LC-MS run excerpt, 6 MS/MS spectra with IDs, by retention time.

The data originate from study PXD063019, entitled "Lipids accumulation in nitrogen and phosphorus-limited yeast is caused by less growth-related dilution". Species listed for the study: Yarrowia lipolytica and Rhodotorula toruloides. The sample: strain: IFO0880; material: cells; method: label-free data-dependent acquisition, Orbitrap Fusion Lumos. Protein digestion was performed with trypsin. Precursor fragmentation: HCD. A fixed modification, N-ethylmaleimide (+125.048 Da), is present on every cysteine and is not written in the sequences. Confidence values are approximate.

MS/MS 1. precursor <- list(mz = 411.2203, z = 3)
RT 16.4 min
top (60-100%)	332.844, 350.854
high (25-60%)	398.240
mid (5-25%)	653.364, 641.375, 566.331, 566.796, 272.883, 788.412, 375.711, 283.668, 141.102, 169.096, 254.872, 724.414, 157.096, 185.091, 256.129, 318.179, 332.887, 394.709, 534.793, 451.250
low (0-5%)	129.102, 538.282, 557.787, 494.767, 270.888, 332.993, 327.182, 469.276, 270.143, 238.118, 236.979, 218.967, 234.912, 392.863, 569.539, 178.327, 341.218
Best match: VGSSIM[+15.9949]GSRPPK (secure)
Modifications: oxidation on M6; Intensity explained: 22%; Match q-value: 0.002
Peaks accounted for:
y3 +PPK 341.218
y6 +GSR 641.375
y7 +M[+15.9949] 788.412
y7(2+) 394.709
y8(2+) +I 451.250
y9(2+) +S 494.767
y10(2+) +S 538.282
y11(2+) +G 566.796
b2 +VG 157.096
y7-CH4SO 724.414
y11-CH4SO(2+) 534.793
y11-H2O(2+) 557.787
a2 129.102

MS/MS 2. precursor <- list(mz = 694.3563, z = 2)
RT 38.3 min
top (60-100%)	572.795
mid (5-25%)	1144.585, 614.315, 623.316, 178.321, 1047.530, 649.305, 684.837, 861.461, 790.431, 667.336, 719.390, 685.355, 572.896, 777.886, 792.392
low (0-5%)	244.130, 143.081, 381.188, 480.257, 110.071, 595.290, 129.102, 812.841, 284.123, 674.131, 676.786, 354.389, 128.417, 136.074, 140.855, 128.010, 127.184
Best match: AATPDAAASAIEATK (probable)
Modifications: none; Intensity explained: 68%; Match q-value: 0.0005
Peaks accounted for:
y7 719.390
y8 +A 790.431
y9 +A 861.461
y11 +DA 1047.530
y12 +P 1144.585
y12(2+) 572.795
y13(2+) +T 623.316
b2 +AA 143.081
b3 +T 244.130
y1-H2O 129.102
y13-H2O(2+) 614.315
parent-H2O(2+) 685.355
internal PDA 284.123

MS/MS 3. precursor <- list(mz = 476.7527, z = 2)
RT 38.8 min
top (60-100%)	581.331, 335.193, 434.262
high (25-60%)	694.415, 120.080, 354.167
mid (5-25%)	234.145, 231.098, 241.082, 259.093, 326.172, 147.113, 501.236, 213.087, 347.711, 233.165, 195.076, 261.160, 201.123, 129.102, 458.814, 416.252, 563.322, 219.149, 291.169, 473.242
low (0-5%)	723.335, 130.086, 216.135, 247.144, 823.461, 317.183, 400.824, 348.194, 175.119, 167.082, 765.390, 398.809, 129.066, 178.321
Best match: EEIFVTSK (secure)
Modifications: none; Intensity explained: 89%; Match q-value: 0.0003
Peaks accounted for:
y1 +K 147.113
y2 +S 234.145
y3 +T 335.193
y4 +V 434.262
y5 +F 581.331
y5(2+) 291.169
y6 +I 694.415
y6(2+) 347.711
y7 +E 823.461
b2 +EE 259.093
y1-H2O 129.102
y1-NH3 130.086
y2-H2O 216.135
y3-H2O 317.183
y4-H2O 416.252
y5-H2O 563.322
b2-H2O 241.082
b3-H2O 354.167
b4-H2O 501.236
a2 231.098
internal VT 201.123
internal FV-CO 219.149
internal IF-CO 233.165
internal FV 247.144
internal IF 261.160
internal FVT 348.194
F immonium 120.080

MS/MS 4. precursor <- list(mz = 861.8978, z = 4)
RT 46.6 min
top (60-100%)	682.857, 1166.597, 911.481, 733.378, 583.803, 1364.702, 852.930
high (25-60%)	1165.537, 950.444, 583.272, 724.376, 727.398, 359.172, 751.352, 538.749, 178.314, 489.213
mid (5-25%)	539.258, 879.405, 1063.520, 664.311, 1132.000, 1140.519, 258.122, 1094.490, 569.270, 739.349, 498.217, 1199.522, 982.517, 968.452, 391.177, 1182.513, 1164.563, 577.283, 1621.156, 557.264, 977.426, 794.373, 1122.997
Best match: SHHGPSASFSVAPSAGAGQMASGNSTLAQSSSVEDK (probable)
Modifications: none; Intensity explained: 37%; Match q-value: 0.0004
Peaks accounted for:
y3 +EDK 391.177
y5 +SV 577.283
y6 +S 664.311
y7 +S 751.352
y8 +Q 879.405
y9 +A 950.444
y10 +L 1063.520
y11 +T 1164.563
y24(2+) 1140.519
b10(2+) 498.217
b11 +V 1094.490
b12 +A 1165.537
b12(2+) 583.272
b16(2+) 739.349
b21(2+) 968.452
b10-H2O 977.426
b10-H2O(2+) 489.213
b11-H2O(2+) 538.749
b18-H2O(2+) 794.373
b25-H2O(2+) 1132.000
b26-H2O(2+) 1182.513

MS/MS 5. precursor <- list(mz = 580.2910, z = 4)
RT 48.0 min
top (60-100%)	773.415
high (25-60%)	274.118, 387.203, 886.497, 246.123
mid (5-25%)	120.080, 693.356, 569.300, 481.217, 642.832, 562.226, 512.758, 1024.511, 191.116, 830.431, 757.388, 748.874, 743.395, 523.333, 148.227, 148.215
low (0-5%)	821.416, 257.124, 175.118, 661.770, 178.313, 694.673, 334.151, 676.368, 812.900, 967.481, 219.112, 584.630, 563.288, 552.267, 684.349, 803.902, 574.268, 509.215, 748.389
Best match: FAQTTQQQTFIGHSHNGLFR (secure)
Modifications: none; Intensity explained: 27%; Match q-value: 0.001
Peaks accounted for:
y1 +R 175.118
y6 743.395
y7 +S 830.431
y8 +H 967.481
y9 +G 1024.511
y9(2+) 512.758
y10(2+) +I 569.300
y11(2+) +F 642.832
y12(2+) +T 693.356
y13(2+) +Q 757.388
y14(2+) +Q 821.416
b2 +FA 219.112
y12-H2O(2+) 684.349
y13-H2O(2+) 748.389
y13-NH3(2+) 748.874
y14-NH3(2+) 812.900
a2 191.116
F immonium 120.080

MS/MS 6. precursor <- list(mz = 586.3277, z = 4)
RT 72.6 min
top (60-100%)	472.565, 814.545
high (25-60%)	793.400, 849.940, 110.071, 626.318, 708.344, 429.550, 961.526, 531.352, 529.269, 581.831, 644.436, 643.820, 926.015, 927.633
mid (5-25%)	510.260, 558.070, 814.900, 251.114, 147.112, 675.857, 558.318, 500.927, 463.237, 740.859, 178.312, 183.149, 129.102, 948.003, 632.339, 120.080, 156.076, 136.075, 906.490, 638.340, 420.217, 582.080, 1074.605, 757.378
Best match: [+42.0106]-AHIKPEMQTAHEIGILTVALK (secure)
Modifications: acetylation on the N-terminus; Intensity explained: 72%; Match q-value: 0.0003
Peaks accounted for:
y1 +K 147.112
y5 531.352
y6 +L 644.436
y8 +GI 814.545
y9 +I 927.633
y17(2+) 926.015
y20(4+) +HIK 558.070
b2 +[+42.0106]-AH 251.114
b11(2+) 643.820
b11(3+) 429.550
b12(2+) +E 708.344
b12(3+) 472.565
b13(3+) +I 510.260
b14(2+) +G 793.400
b14(3+) 529.269
b15(2+) +I 849.940
b16(2+) +L 906.490
b17(3+) +T 638.340
y1-H2O 129.102
b17-H2O(2+) 948.003
parent-H2O(4+) 581.831
parent-NH3(4+) 582.080
H immonium 110.071
y20(4+) isotope 558.318